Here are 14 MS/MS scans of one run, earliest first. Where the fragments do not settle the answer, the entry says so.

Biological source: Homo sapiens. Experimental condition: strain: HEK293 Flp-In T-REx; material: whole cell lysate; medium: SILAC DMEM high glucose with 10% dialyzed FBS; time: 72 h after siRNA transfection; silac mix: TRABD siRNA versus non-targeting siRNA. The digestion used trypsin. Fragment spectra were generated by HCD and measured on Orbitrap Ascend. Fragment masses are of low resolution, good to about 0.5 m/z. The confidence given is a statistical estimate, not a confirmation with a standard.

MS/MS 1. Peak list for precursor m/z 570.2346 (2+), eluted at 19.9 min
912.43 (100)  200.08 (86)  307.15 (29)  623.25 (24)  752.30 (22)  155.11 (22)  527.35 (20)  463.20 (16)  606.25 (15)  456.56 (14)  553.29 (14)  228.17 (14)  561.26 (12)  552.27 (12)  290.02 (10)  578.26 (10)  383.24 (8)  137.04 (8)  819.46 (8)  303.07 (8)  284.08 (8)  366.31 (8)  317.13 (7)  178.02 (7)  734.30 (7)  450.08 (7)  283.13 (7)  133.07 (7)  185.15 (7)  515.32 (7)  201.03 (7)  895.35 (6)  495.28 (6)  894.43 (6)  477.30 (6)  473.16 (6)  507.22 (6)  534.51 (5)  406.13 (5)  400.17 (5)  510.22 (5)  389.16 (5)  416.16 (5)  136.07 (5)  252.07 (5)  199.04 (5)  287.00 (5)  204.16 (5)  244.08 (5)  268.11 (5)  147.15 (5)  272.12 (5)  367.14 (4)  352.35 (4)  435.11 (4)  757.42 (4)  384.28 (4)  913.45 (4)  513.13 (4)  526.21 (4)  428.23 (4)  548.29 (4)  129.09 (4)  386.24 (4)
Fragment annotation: [(147.15, "y1"), (307.15, "y2"), (406.13, "y3"), (463.20, "y4"), (623.25, "y5"), (752.30, "y6"), (912.43, "y7"), (456.56, "y7++"), (228.17, "b2"), (129.09, "y1-H2O"), (389.16, "y3-NH3"), (606.25, "y5-NH3"), (894.43, "y7-H2O"), (895.35, "y7-NH3"), (200.08, "a2"), (561.26, "precursor-H2O++"), (913.45, "y7 iso1")]
Putative peptide: [Carbamidomethyl]-GIC[Carbamidomethyl]EC[Carbamidomethyl]GVC[Carbamidomethyl]K
How sure: 0.80
Alternatives: none in contention

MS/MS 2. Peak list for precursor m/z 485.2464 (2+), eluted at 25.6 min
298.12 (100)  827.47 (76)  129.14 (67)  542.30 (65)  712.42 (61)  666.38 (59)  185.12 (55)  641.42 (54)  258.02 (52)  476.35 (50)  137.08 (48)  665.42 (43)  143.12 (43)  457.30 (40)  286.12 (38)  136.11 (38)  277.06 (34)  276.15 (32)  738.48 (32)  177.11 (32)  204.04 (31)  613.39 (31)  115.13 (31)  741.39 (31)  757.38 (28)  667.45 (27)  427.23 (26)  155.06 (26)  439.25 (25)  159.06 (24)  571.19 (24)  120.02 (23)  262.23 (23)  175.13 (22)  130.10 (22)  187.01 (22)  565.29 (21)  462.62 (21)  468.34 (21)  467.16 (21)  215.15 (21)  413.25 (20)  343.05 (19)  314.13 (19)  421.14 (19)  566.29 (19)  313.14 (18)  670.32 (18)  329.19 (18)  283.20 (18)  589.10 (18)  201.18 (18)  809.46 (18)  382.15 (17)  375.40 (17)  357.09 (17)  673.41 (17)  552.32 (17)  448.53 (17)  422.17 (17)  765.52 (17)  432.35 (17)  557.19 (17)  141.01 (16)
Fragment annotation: [(185.12, "y1"), (298.12, "y2"), (413.25, "y3"), (542.30, "y4"), (641.42, "y5"), (712.42, "y6"), (827.47, "y7"), (143.12, "b2"), (258.02, "b3"), (329.19, "b4"), (557.19, "b6"), (809.46, "y7-H2O"), (115.13, "a2"), (757.38, "a8"), (476.35, "precursor-H2O++")]
Putative peptide: AADAVEDLR[Label:13C(6)15N(4)]
How sure: 0.99
Alternatives: none in contention

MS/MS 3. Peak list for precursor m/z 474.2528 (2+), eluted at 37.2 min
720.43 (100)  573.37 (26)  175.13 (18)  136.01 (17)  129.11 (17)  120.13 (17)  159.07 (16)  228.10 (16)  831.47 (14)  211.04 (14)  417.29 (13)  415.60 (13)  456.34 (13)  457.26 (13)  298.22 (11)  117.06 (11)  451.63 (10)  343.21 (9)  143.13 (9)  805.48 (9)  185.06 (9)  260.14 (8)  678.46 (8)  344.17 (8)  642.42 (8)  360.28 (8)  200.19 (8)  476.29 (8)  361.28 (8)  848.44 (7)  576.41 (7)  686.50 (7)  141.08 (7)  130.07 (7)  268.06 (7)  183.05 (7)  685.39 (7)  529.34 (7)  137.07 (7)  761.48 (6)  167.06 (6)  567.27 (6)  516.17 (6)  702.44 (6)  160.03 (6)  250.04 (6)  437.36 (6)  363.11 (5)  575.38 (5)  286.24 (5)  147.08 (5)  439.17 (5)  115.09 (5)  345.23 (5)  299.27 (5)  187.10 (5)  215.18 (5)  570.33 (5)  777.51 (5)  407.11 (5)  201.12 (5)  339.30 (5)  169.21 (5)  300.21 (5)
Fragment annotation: [(185.06, "y1"), (286.24, "y2"), (417.29, "y3"), (573.37, "y5"), (720.43, "y6"), (848.44, "y7"), (228.10, "b2"), (702.44, "y6-H2O"), (831.47, "y7-NH3"), (211.04, "b2-NH3"), (200.19, "a2"), (120.13, "imm(F)")]
Putative peptide: VQFGVMTR[Label:13C(6)15N(4)]
How sure: 0.99
Alternatives: none in contention

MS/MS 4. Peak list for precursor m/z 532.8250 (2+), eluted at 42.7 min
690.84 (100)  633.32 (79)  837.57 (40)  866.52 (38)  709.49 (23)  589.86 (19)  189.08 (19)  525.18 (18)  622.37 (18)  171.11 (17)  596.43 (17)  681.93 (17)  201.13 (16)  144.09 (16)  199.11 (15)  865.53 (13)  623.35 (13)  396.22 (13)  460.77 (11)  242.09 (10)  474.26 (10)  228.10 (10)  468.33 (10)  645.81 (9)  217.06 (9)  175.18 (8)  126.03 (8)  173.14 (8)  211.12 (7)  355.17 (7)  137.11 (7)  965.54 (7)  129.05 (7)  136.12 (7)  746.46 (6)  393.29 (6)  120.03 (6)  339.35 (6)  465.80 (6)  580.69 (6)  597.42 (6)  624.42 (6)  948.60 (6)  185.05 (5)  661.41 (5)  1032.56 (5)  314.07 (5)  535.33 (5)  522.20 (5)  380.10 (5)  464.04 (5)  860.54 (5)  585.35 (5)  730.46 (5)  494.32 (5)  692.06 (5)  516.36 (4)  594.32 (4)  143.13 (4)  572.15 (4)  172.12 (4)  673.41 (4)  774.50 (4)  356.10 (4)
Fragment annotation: [(185.05, "y1"), (242.09, "y2"), (468.33, "y4"), (596.43, "y5"), (709.49, "y6"), (837.57, "y7"), (965.54, "y8"), (228.10, "b2"), (948.60, "y8-NH3"), (211.12, "b2-NH3")]
Putative peptide: VQQIQLLGR[Label:13C(6)15N(4)]
How sure: 0.99
Alternatives: none in contention

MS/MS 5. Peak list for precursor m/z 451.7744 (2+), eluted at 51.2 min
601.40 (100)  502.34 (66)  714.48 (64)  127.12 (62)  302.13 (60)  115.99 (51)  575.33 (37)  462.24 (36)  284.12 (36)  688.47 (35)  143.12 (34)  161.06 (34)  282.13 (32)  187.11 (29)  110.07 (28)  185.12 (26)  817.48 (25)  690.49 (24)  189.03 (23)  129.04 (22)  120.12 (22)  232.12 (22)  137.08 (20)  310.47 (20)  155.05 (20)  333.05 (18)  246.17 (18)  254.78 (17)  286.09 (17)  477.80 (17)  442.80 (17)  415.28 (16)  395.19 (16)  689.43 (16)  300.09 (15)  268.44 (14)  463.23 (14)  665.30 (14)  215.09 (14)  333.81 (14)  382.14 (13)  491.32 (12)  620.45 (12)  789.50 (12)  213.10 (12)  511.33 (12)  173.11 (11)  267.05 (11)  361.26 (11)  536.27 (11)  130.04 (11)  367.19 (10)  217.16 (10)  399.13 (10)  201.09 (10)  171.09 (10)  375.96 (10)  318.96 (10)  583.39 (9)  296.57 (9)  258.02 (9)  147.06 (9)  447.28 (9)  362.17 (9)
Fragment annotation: [(155.05, "y1"), (415.28, "y3"), (502.34, "y4"), (601.40, "y5"), (714.48, "y6"), (189.03, "b2"), (137.08, "y1-H2O"), (171.09, "b2-H2O"), (161.06, "a2"), (284.12, "b3-H2O or y2-H2O"), (302.13, "b3 or y2"), (583.39, "y5-H2O or b6-H2O"), (442.80, "precursor-H2O++"), (120.12, "imm(F)")]
Putative peptide: STIVSIFK[Label:13C(6)15N(2)]
How sure: 0.99
Alternatives: none in contention

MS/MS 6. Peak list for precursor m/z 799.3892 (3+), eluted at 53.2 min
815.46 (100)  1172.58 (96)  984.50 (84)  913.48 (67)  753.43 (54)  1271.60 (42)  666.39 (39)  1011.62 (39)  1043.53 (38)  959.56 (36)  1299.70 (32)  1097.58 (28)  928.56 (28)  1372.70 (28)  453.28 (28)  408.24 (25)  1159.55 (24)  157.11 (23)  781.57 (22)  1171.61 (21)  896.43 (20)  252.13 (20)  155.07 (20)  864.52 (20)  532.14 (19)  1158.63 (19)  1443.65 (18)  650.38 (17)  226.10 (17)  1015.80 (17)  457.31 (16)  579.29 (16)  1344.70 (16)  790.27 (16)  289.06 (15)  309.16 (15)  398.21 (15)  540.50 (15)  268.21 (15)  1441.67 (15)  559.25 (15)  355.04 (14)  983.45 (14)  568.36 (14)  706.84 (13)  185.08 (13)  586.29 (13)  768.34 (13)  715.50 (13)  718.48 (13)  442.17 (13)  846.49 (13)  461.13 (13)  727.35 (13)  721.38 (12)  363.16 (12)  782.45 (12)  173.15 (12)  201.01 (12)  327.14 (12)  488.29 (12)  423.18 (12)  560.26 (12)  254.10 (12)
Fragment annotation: [(155.07, "y1"), (268.21, "y2"), (453.28, "y4"), (568.36, "y5"), (753.43, "y7"), (913.48, "y8"), (457.31, "y8++"), (984.50, "y9"), (1097.58, "y10"), (185.08, "b2"), (442.17, "b5"), (579.29, "b6"), (666.39, "b7"), (864.52, "b9"), (1011.62, "b10"), (1171.61, "b11"), (586.29, "b11++"), (1299.70, "b12"), (650.38, "b12++"), (706.84, "b13++"), (896.43, "y8-NH3"), (254.10, "b3-H2O"), (846.49, "b9-H2O"), (157.11, "a2")]
Putative peptide: ALSAVHSPTFC[Carbamidomethyl]QLAC[Carbamidomethyl]GQDGQLK[Label:13C(6)15N(2)]
How sure: 0.99
Alternatives: none in contention

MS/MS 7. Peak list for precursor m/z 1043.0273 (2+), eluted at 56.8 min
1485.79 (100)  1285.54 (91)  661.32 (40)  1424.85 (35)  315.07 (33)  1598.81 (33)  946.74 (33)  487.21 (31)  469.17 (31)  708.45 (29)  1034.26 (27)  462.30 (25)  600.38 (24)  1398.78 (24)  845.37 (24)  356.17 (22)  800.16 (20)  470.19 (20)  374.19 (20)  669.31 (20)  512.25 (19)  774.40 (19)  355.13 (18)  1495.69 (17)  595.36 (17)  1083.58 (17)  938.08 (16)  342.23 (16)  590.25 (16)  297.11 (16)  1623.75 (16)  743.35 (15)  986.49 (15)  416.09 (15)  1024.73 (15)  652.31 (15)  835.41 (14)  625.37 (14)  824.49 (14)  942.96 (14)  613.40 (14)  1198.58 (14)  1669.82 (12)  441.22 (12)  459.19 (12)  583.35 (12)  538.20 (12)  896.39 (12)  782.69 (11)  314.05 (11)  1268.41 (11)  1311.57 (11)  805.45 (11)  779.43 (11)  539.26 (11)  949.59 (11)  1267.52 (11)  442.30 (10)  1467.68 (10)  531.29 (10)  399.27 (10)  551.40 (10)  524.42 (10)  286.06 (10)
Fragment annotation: [(462.30, "y3"), (590.25, "y4"), (661.32, "y5"), (774.40, "y6"), (845.37, "y7"), (946.74, "y8"), (1083.58, "y9"), (1198.58, "y10"), (1285.54, "y11"), (1398.78, "y12"), (1485.79, "y13"), (743.35, "y13++"), (1598.81, "y14"), (1669.82, "y15"), (835.41, "y15++"), (942.96, "y17++"), (986.49, "y18++"), (416.09, "b4"), (487.21, "b5"), (600.38, "b6"), (1311.57, "b13"), (1424.85, "b14"), (1495.69, "b15"), (1623.75, "b16"), (1267.52, "y11-H2O"), (399.27, "b4-NH3"), (469.17, "b5-H2O"), (583.35, "b6-NH3"), (669.31, "b7-H2O"), (459.19, "a5"), (297.11, "b3-H2O or y2-H2O"), (315.07, "y2 or b3"), (800.16, "y14++ or b8"), (1467.68, "y13-H2O or a15"), (1034.26, "precursor-H2O++")]
Putative peptide: ISNTAISISDHTALAQFC[Carbamidomethyl]K[Label:13C(6)15N(2)]
How sure: 0.99
Alternatives: none in contention

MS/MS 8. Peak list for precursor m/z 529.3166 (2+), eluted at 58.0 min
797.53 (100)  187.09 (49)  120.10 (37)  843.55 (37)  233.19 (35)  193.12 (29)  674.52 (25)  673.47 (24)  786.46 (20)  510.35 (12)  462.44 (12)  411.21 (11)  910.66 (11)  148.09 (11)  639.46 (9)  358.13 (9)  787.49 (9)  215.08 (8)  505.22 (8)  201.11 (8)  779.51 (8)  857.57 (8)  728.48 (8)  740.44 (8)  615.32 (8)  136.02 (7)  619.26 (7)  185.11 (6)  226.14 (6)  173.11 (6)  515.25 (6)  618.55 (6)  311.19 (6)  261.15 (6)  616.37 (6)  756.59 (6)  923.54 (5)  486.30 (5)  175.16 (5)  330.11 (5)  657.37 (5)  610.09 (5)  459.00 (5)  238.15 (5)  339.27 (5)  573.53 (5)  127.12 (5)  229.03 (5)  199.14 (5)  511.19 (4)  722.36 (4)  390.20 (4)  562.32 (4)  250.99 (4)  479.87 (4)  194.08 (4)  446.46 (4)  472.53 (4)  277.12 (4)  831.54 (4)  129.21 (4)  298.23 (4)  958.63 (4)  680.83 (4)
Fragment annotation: [(185.11, "y1"), (298.23, "y2"), (411.21, "y3"), (510.35, "y4"), (639.46, "y5"), (740.44, "y6"), (797.53, "y7"), (910.66, "y8"), (261.15, "b2"), (779.51, "y7-H2O"), (233.19, "a2"), (511.19, "y4 iso1")]
Putative peptide: FLGTEVLLR[Label:13C(6)15N(4)]
How sure: 0.99
Alternatives: none in contention

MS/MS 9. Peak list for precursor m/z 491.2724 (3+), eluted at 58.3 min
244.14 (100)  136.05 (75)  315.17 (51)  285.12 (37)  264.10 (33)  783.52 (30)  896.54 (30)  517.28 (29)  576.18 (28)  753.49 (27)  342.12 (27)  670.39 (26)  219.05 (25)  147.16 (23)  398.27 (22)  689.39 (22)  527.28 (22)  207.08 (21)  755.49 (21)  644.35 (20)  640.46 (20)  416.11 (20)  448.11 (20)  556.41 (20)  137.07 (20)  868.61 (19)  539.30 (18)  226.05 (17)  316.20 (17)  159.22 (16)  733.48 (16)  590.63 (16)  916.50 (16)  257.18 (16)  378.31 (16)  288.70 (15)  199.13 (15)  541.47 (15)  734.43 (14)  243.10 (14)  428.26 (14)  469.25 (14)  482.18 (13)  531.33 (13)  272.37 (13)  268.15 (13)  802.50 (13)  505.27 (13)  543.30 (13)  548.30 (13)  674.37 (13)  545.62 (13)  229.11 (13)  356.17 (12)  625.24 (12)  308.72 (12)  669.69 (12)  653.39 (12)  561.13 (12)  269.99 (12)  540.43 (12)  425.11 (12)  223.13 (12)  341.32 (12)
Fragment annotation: [(147.16, "y1"), (244.14, "y2"), (315.17, "y3"), (428.26, "y4"), (556.41, "y5"), (670.39, "y6"), (783.52, "y7"), (896.54, "y8"), (517.28, "y9++"), (576.18, "b4"), (288.70, "b4++"), (689.39, "b5"), (802.50, "b6"), (916.50, "b7"), (539.30, "y5-NH3"), (264.10, "a2"), (136.05, "imm(Y)")]
Putative peptide: [Carbamidomethyl]-AYFHLLNQIAPK
How sure: 0.70
Alternatives: none in contention

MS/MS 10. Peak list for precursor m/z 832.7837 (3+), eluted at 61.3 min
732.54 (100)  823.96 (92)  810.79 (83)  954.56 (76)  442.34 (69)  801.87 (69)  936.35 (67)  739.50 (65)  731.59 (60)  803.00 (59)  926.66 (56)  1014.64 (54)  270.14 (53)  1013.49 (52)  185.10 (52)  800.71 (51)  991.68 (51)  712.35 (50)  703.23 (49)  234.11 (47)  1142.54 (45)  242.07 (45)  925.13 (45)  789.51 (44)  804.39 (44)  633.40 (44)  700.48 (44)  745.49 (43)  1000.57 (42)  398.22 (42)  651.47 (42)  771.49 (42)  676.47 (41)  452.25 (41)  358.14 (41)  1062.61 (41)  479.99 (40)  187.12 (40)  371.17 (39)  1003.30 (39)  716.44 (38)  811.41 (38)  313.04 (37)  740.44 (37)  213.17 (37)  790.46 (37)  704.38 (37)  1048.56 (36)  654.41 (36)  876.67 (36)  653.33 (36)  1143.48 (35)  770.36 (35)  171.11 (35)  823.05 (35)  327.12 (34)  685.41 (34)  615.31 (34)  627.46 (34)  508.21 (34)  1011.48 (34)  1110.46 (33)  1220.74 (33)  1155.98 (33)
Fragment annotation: nothing assigned
Putative peptide: none found

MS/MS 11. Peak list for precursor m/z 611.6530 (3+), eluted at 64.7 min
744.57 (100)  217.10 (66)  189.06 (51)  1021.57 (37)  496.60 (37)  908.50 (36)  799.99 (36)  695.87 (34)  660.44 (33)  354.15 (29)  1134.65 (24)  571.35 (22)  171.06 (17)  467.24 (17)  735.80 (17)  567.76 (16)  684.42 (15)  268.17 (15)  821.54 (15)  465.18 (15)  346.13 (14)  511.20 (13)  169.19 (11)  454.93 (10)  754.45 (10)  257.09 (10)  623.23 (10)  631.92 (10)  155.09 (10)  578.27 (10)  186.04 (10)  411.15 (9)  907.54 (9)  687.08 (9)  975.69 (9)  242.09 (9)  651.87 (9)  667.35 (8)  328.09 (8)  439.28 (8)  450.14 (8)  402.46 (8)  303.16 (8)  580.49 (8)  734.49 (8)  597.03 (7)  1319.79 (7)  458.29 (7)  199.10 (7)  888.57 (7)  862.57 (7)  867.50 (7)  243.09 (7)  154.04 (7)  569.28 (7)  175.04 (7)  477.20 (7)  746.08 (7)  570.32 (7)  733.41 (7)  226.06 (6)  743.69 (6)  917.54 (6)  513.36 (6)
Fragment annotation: [(155.09, "y1"), (268.17, "y2"), (571.35, "y5"), (684.42, "y6"), (821.54, "y7"), (411.15, "y7++"), (908.50, "y8"), (454.93, "y8++"), (1021.57, "y9"), (511.20, "y9++"), (1134.65, "y10"), (567.76, "y10++"), (1319.79, "y12"), (660.44, "y12++"), (695.87, "y13++"), (744.57, "y14++"), (496.60, "y14+++"), (217.10, "b2"), (346.13, "b3"), (467.24, "y4-NH3"), (667.35, "y6-NH3"), (687.08, "y13-H2O++"), (799.99, "y15-H2O++"), (328.09, "b3-H2O"), (189.06, "a2"), (631.92, "y11++ or b12++")]
Putative peptide: SEEPAGQILSHLSSELK[Label:13C(6)15N(2)]
How sure: 0.99
Alternatives: none in contention

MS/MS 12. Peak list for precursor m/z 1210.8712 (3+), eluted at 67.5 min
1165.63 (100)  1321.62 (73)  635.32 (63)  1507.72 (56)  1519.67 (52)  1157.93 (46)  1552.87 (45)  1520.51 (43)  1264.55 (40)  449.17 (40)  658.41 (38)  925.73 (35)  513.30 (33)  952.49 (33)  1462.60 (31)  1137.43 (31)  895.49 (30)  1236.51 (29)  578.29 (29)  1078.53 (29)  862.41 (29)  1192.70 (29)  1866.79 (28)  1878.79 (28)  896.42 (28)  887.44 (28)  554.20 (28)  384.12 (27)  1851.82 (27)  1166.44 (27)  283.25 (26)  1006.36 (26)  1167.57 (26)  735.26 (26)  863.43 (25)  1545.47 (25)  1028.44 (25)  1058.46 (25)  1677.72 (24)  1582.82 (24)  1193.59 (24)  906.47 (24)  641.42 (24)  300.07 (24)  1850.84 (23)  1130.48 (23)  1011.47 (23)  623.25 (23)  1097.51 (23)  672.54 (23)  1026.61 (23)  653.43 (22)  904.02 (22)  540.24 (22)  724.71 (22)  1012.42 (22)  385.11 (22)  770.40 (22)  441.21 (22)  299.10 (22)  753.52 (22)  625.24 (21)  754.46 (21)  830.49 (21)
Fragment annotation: [(449.17, "y3"), (578.29, "y4"), (635.32, "y5"), (862.41, "y7"), (1078.53, "y9"), (1165.63, "y10"), (1264.55, "y11"), (1321.62, "y12"), (1507.72, "y14"), (1677.72, "y16"), (1026.61, "y19++"), (1137.43, "b11"), (1006.36, "b19++"), (1582.82, "b31-H2O++"), (1166.44, "y10 iso1")]
Putative peptide: TDADSESDNSDNNTIFVQGLGEGVSTDQVGEFFK[Label:13C(6)15N(2)]
How sure: 0.90
Alternatives: none in contention

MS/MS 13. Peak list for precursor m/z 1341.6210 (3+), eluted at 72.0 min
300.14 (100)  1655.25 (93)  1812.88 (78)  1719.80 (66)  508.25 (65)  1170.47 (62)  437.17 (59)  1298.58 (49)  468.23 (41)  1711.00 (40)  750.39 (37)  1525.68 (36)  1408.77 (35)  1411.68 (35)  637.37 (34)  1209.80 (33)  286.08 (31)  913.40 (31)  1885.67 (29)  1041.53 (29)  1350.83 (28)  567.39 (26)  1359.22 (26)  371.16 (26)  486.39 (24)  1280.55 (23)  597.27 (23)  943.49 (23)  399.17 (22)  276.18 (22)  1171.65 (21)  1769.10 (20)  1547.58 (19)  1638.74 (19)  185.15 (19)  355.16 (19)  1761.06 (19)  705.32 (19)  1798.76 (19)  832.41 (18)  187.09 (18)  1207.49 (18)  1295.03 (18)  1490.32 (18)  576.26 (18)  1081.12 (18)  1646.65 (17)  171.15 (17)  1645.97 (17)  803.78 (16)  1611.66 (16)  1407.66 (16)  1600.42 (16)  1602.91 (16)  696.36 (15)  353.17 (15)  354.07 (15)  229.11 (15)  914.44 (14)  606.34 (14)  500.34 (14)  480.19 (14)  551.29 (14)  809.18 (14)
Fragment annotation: [(185.15, "y1"), (437.17, "y3"), (508.25, "y4"), (637.37, "y5"), (750.39, "y6"), (913.40, "y7"), (1041.53, "y8"), (1170.47, "y9"), (1298.58, "y10"), (1411.68, "y11"), (1525.68, "y12"), (1638.74, "y13"), (1798.76, "y14"), (943.49, "y15++"), (1081.12, "y17++"), (1209.80, "y19++"), (1295.03, "y21++"), (1359.22, "y22++"), (1408.77, "y23++"), (1490.32, "y24++"), (1547.58, "y25++"), (1611.66, "y26++"), (1655.25, "y27++"), (1719.80, "y28++"), (1769.10, "y29++"), (1812.88, "y30++"), (171.15, "b2"), (399.17, "b4"), (486.39, "b5"), (1207.49, "b11"), (1280.55, "y10-H2O"), (1602.91, "y26-H2O++"), (468.23, "b5-H2O"), (567.39, "b6-H2O"), (696.36, "b7-H2O"), (300.14, "y2 or b3"), (914.44, "y7 iso1"), (1171.65, "y9 iso1")]
Putative peptide: LGEVSVESENYVQAVEEFQSC[Carbamidomethyl]LNLQEQYLEAHDR[Label:13C(6)15N(4)]
How sure: 0.99
Alternatives: none in contention

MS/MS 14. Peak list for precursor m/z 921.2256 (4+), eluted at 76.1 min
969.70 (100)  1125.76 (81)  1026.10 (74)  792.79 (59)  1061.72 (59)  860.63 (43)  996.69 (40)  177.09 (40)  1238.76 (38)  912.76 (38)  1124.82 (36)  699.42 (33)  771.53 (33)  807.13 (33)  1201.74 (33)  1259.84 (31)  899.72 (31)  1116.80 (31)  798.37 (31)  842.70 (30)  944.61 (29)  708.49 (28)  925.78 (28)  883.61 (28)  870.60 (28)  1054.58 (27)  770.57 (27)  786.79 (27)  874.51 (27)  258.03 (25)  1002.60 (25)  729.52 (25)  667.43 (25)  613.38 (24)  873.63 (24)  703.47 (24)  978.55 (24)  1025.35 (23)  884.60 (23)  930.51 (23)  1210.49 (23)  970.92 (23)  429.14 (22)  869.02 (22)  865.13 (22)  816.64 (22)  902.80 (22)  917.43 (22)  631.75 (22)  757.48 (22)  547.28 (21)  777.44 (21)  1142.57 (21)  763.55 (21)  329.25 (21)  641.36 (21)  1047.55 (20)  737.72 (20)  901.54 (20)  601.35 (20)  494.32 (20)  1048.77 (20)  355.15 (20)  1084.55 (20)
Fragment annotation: [(1047.55, "y8"), (860.63, "y14++"), (969.70, "y16++"), (1026.10, "y17++"), (1061.72, "y18++"), (1125.76, "y19++"), (1210.49, "y21++"), (329.25, "b4"), (816.64, "b16++"), (601.35, "y5-H2O"), (1142.57, "y9-H2O"), (777.44, "a8")]
Putative peptide: GIGTVTFEQSIEAVQAISMFNGQLLFDR[Label:13C(6)15N(4)]PMHVK[Label:13C(6)15N(2)]
How sure: 0.90
Alternatives: none in contention